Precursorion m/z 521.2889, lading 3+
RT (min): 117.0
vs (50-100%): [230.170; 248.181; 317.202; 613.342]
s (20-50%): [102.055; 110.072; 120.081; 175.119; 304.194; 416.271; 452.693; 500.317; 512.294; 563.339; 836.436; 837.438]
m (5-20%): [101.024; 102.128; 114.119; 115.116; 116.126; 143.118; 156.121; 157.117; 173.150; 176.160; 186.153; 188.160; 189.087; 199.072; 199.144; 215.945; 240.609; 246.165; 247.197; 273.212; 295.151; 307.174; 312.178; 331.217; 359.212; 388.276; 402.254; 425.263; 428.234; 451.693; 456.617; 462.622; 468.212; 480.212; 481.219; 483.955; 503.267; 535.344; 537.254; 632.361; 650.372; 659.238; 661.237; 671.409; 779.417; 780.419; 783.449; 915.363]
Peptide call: (tmt)-SVFSEGITSLHR - 0.99
Backbone bonds with an ion: 11 of 11 | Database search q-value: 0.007 | Protein match: Formin-1 (FMN1, Q68DA7) | Location: 1148-1159 | Taxon: Homo sapiens | Order not shown by the fragments: none
Matched peaks: imm E (102.055), imm H (110.072), imm F (120.081), y_1 (175.119), intact tag (230.170), y_2-NH3 (295.151), y_5(2+) (307.174), y_2 (312.178), b_1 (317.202), a_2 (388.276), b_2 (416.271), y_3 (425.263), y_4 (512.294), a_3 (535.344), b_3 (563.339), y_5 (613.342), b_4-H2O (632.361), b_4 (650.372), b_5 (779.417), y_7 (783.449), b_6 (836.436)

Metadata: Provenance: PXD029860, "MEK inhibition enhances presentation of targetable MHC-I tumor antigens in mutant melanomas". The sample comes from Homo sapiens. The sample: strain: SK-MEL-5; material: melanoma cells. Proteins were subjected to digestion with trypsin. MS/MS on Orbitrap Exploris 480, fragmentation by HCD.